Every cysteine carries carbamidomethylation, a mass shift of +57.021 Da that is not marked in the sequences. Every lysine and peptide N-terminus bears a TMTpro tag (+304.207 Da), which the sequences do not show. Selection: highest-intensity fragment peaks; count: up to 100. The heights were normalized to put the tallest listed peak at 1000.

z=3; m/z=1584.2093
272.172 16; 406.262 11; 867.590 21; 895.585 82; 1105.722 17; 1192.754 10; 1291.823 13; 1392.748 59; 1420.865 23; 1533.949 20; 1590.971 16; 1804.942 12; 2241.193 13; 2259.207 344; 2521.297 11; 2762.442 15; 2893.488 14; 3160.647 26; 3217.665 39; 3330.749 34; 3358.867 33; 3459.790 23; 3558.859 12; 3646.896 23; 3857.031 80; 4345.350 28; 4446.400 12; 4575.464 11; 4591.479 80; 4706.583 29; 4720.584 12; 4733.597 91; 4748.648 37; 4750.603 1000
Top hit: TGKPLSVELGPGIMGAIFDGIQRPLSDISSQTQSIYIPR
Estimated probability: 0.90
Mods: only the fixed ones
Elemental formula: C200[13C]14H351N51[15N]4O63S
Calculated mass: 4749.6025 Da
Protein: V-type proton ATPase catalytic subunit A (Atp6v1a, A0A1W2Q641)
Organism: Rattus norvegicus
Residues whose order the peaks leave open: G2-K3, P4-L5, P11-I13, G15-I17, F18-D19, G20-R23, P24-D27, I28-I37, P38-R39
Annotated peaks:
272.172 y_2
1392.748 y_12
1804.942 y_16
2259.207 y_20
2521.297 y_22
2762.442 y_25
2893.488 y_26
3160.647 y_29
3217.665 y_30
3330.749 y_31
3459.790 y_32
3558.859 y_33
4345.350 y_38
406.262 b_1
895.585 b_3
1105.722 b_5
1192.754 b_6
1291.823 b_7
1420.865 b_8
1533.949 b_9
1590.971 b_10
3358.867 b_27
2241.193 y_20-H2O
867.590 a_3
4750.603 parent

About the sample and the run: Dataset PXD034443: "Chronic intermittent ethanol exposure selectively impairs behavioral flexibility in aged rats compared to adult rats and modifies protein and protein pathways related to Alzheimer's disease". Sampled organism(s): Rattus norvegicus. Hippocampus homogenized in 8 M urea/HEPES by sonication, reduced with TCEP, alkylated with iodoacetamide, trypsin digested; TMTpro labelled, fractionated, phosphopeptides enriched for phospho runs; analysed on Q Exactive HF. Conditions of this sample: material: hippocampus; time: aged (70 weeks old at start); tmt mix: ethanol gavage and water gavage rats; fraction: 23. Proteolysis: trypsin. The instrument was Q Exactive HF.